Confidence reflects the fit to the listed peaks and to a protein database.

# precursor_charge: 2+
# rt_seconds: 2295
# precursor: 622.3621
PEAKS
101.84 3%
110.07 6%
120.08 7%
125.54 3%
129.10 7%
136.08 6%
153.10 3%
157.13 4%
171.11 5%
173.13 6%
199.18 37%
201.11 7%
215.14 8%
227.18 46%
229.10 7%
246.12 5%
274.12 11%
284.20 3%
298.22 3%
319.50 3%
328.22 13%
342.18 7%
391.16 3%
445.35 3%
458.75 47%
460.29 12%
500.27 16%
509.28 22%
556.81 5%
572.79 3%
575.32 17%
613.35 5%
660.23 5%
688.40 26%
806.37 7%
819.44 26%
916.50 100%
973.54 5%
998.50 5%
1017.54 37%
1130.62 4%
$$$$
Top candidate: ILTPMLDALTR
Estimated confidence: 99%
Modifications: none
Elemental formula: C55H98N14O16S
Calculated mass: 1242.7006 Da
Precursor mass error: +7.3 ppm
Bonds covered: 7 of 10
From protein: Putative pyruvate, phosphate dikinase regulatory protein (SAMN02745219_00018, A0A1M6A5T5)
Cleavage: one end was not made by the enzyme
Order not shown by the fragments: A8-R11
Assigned peaks: 916.50 is y8; 458.75 is y8++; 227.18 is b2; 199.18 is a2; 1017.54 is y9; 819.44 is y7; 688.40 is y6; 509.28 is y9++; 575.32 is y5; 500.27 is y9-H2O++; 328.22 is b3; 460.29 is y4; 215.14 is int(LT); 229.10 is int(PM); 201.11 is int(PM-CO); 342.18 is int(PML); 556.81 is y10-H2O++; 1130.62 is y10

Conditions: The biological source of the sample is Desulfofundulus sp. TPOSR. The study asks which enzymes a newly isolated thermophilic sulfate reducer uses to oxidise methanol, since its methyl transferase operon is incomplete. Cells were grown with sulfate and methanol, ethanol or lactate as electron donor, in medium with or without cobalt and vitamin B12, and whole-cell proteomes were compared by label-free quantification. Proteins were subjected to digestion with trypsin. Acquisition details: instrument Orbitrap Exploris 480, fragmentation HCD.